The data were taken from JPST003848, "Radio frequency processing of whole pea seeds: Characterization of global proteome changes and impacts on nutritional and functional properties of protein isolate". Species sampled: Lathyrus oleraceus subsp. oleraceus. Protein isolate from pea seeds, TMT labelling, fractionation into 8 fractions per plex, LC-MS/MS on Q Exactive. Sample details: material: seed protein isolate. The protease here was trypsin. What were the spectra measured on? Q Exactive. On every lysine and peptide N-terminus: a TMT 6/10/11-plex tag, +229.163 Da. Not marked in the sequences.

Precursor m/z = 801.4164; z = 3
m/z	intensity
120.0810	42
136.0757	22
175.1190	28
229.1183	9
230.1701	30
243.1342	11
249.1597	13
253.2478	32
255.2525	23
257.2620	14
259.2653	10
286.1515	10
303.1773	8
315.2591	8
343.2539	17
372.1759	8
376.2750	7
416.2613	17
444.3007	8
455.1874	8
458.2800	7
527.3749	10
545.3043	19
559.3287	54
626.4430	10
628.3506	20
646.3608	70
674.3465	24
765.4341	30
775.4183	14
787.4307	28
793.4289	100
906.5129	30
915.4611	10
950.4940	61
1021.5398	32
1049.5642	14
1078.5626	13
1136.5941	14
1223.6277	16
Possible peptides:
1) LTDSFLDGTSSVYLEELQR | 0.99
Modified residues: only the fixed ones
Precursor error: +2.4 ppm
Explained intensity: 84%
Backbone bonds with an ion: 18 of 18
Neutral mass: 2401.227 Da
Residues the ladder does not order: none
Peak assignments:
120.0810  imm. F
136.0757  imm. Y
175.1190  y1+
229.1183  int(LD)
230.1701  intact tag
243.1342  int(LE)
286.1515  y2-NH3+
303.1773  y2+
315.2591  a1+
343.2539  b1+
372.1759  int(LEE)
416.2613  y3+
444.3007  b2+
545.3043  y4+
559.3287  b3+
628.3506  b4-H2O+
646.3608  b4+
674.3465  y5+
765.4341  a5+
775.4183  b5-H2O+
787.4307  y6+
793.4289  b5+
906.5129  b6+
950.4940  y7+
1021.5398  b7+
1049.5642  y8+
1078.5626  b8+
1136.5941  y9+
1223.6277  y10+